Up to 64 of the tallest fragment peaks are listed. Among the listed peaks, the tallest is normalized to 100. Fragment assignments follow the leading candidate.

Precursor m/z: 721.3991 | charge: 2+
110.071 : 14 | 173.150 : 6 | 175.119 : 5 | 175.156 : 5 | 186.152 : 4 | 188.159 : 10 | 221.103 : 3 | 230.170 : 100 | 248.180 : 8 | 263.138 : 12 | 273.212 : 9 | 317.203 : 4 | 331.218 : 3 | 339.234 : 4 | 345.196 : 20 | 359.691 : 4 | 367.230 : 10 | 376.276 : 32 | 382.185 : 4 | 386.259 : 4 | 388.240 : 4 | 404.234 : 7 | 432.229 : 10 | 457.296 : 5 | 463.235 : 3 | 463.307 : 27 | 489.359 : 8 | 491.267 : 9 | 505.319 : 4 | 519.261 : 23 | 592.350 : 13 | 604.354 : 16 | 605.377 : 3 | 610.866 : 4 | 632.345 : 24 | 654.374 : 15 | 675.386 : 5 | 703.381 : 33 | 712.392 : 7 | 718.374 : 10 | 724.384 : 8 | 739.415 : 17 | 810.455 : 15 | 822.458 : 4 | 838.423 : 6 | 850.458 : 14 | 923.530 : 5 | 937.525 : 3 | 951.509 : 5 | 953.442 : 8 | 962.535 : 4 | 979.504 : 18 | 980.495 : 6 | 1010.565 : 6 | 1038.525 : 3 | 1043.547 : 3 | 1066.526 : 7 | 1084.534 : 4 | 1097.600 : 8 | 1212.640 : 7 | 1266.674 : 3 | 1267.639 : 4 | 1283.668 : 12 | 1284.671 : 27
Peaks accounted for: 376.276 y1; 463.307 y2; 592.350 y3; 739.415 y4; 810.455 y5; 923.530 y6; 1010.565 y7; 1097.600 y8; 345.196 b1; 432.229 b2; 519.261 b3; 632.345 b4; 703.381 b5; 1066.526 b8; 317.203 a1; 404.234 a2; 491.267 a3; 675.386 a5; 1038.525 a8; 712.392 precursor-H2O++; 230.170 tag ion
Rank 1: (tmt)-DSSLAFESK(tmt) (confidence 0.99)
Modifications: a TMT 6/10/11-plex tag on the N-terminus and a TMT 6/10/11-plex tag on K9; Precursor mass error: -2.0 ppm; Bonds covered: 8 of 8; Protein: Serine/threonine-protein kinase MRCK beta (Cdc42bpb, Q7TT50); Residues: 902-910; Taxon: Mus musculus; Precursor neutral mass: 1440.784 Da

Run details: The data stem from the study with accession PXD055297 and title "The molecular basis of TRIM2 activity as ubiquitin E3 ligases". The study covers Homo sapiens and Mus musculus. Sample details: method: TMT isobaric labelling, high pH reversed-phase fractionation, nanoLC-MS/MS DDA; fraction: fraction 10. For digestion, trypsin was used. Fragmentation was done with HCD.